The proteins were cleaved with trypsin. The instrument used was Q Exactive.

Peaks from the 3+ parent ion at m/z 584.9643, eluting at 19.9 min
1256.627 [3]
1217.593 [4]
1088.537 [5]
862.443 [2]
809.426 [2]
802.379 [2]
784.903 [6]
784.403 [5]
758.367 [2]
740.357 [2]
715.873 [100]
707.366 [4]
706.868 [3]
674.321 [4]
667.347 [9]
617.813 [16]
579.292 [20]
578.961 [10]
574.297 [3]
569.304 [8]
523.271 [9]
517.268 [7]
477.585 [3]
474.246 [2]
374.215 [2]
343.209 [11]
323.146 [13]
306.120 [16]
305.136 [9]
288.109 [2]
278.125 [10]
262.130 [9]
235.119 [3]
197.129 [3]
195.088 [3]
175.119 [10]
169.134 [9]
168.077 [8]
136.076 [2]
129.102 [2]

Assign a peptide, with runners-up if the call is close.
QGHPVSGTYTRPEPAR - 99%

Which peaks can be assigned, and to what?
Y immonium: 136.076
b2-18: 168.077
int(PV-28): 169.134
y1: 175.119
int(GH): 195.088
int(PV): 197.129
int(HP): 235.119
b3-18: 305.136
b3-17: 306.120
b3: 323.146
y3: 343.209
y13^3: 477.585
y14^3: 523.271
y5: 569.304
y10^2: 574.297
precursor-18^3: 578.961
precursor-17^3: 579.292
y11^2: 617.813
y12^2: 667.347
y13-18^2: 706.868
y13-17^2: 707.366
y13^2: 715.873
y14^2: 784.403
y14^2 isotope: 784.903
y7-17: 809.426
y11-17: 1217.593
Probably mixed in: KTPEGSASPVQGQDGAAR [z=3] - y4 374.215, y7 674.321, b8 758.367, y8 802.379